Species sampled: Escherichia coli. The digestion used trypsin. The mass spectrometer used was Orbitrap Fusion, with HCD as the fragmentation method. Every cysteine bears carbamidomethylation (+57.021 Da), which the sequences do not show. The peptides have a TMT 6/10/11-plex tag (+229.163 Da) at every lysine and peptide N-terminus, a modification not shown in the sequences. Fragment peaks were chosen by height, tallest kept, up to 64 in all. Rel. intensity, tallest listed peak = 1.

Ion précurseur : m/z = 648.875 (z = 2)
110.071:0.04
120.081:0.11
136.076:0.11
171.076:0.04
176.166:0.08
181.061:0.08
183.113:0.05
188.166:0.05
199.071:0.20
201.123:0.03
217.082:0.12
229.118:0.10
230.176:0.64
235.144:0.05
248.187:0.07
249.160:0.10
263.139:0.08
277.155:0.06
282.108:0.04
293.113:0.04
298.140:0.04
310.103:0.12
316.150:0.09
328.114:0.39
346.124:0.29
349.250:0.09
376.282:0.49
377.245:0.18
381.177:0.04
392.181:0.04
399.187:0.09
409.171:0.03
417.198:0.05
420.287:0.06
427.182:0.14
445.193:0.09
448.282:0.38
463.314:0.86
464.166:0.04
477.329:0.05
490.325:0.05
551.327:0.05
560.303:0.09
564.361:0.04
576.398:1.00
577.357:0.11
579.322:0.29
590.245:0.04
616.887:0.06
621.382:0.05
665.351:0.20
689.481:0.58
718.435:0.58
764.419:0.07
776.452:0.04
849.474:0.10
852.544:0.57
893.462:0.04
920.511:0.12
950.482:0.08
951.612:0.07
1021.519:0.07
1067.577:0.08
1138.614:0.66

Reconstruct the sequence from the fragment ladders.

Precursor at m/z 648.875 and 2+, hence neutral mass 1295.735 Da.

Reading the y ions from the C-terminus, with water plus a proton (19.018) as the start:
y1 376.282: +357.264 = K(+229.16)
y2 477.329: +101.047 = T
y3 564.361: +87.032 = S
y4 621.382: +57.021 = G
y5 718.435: +97.053 = P
y6 849.474: +131.039 = M
y7 920.511: +71.037 = A
MH+ - last y ion: 376.23 = F with the terminal +229.16

b ladder as read from the N-terminus, with a proton (1.007) as the base:
b1 377.245: +376.238 = F with the terminal +229.16
b2 448.282: +71.037 = A
b3 579.322: +131.040 = M

Match = FAMPGSTK, mass (calc.) = 1295.731 Da.

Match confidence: 0.99
Identified fragments:
- 120.081: imm F
- 349.250: a1
- 376.282: y1
- 377.245: b1
- 420.287: a2
- 448.282: b2
- 477.329: y2
- 551.327: a3
- 564.361: y3
- 579.322: b3
- 621.382: y4
- 718.435: y5
- 849.474: y6
- 920.511: y7